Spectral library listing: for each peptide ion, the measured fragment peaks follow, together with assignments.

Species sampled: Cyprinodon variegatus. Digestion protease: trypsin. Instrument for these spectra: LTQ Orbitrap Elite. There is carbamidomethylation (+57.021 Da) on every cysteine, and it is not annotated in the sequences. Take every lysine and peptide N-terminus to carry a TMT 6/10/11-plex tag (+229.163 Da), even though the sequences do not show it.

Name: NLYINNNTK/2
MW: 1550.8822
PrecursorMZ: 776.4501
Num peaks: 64
136.076 3 imm(Y)
173.150 6
175.156 1
186.153 6
188.160 3
189.098 2
228.134 2
229.093 2
229.167 1
230.170 51 cleaved tag
247.198 1
249.160 3
251.247 53
253.242 56
255.248 100
255.261 34
257.255 35
257.268 21
261.269 20
273.212 3
277.155 2
302.181 2
311.238 1
316.218 11 a1
330.270 1
344.213 41 b1
345.198 1
351.312 2
376.276 11 y1
391.197 1 int YIN
429.089 2
429.302 20 a2
437.249 1
444.500 1
444.605 6
457.297 31 b2
477.323 9 y2
575.339 2
591.366 5 y3
592.366 12 a3
603.333 2 b3-NH3
620.360 30 b3
671.354 1
688.380 1 y4-NH3
705.407 6 y4
733.444 9 b4
802.420 3 y5-NH3
819.450 12 y5
830.417 2
847.488 5 b5
915.506 2 y6-NH3
932.535 7 y6
943.502 1
961.530 4 b6
1076.566 3
1095.598 4 y7
1208.669 1
1378.731 1
1379.743 4
1396.765 4
1534.860 3
1550.885 2
1551.888 3 parent
1713.667 1
Confidence: 99%

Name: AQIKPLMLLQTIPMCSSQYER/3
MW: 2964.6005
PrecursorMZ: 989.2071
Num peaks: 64
175.119 9 y1
184.757 5
188.462 5
230.170 31 cleaved tag
251.248 40
255.248 36
255.261 37
257.256 16
257.268 14
259.262 10
259.275 16
273.213 7 a1
301.208 5 b1
359.213 4
389.132 6 int PMC
429.266 15 b2
436.265 6
436.310 6
444.514 5
445.722 100
445.750 41
450.307 10 b4(2+)
454.854 5
490.254 6
542.353 8 b3
603.335 6
620.394 6
663.940 6
679.343 4
684.670 4
719.977 8
742.484 7
769.348 11 y6
784.008 6
788.673 4
796.532 6
819.312 4
826.525 4
831.015 5
899.605 13 b4
917.403 5
923.182 4
929.363 10
938.196 6
972.670 5
1043.096 5
1057.296 5
1081.750 19 a6
1109.743 61 b6
1140.441 7 y9-NH3
1157.474 39 y9
1212.786 30 a7
1240.784 71 b7
1260.421 6
1353.862 37 b8
1358.140 6
1371.594 6 y11
1466.953 29 b9
1499.651 7 y12
1550.220 6
1556.319 8
1595.010 28 b10
1716.872 7
1742.423 7
Confidence: 99%